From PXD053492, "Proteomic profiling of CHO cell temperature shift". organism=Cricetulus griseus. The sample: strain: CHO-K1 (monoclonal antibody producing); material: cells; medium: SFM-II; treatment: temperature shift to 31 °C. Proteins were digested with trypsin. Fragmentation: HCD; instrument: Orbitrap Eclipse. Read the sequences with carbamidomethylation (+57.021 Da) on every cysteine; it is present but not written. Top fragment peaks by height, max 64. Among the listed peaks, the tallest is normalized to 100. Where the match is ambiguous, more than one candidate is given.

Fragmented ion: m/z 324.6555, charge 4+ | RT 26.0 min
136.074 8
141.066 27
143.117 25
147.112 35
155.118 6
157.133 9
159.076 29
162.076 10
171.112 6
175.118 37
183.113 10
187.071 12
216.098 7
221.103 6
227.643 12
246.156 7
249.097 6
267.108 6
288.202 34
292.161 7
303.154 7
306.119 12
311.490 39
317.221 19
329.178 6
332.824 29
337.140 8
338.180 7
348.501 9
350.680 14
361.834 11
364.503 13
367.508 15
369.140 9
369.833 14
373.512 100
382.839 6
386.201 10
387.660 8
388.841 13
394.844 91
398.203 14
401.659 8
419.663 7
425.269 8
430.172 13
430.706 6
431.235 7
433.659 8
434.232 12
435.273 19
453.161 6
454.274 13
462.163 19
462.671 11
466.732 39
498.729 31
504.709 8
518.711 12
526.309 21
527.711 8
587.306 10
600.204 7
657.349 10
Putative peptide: IGEHM[+15.9949]EEHGIK (99%)
Modified residues: oxidation on M5
Molecular formula: C54H86N16O19S
Calculated monoisotopic mass: 1294.5976 Da
Explained intensity: 31%
Backbone bonds with an ion: 8 of 10
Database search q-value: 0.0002
Neutral mass: 1294.593 Da
Residues whose order the peaks leave open: H4-E6
Assigned peaks:
143.117  a2
147.112  y1
171.112  b2
227.643  y4 2+
292.161  y5 2+
317.221  y3
332.824  y8 3+
394.844  y10 3+
454.274  y4
466.732  y8-CH4SO 2+
498.729  y8 2+
518.711  b9 2+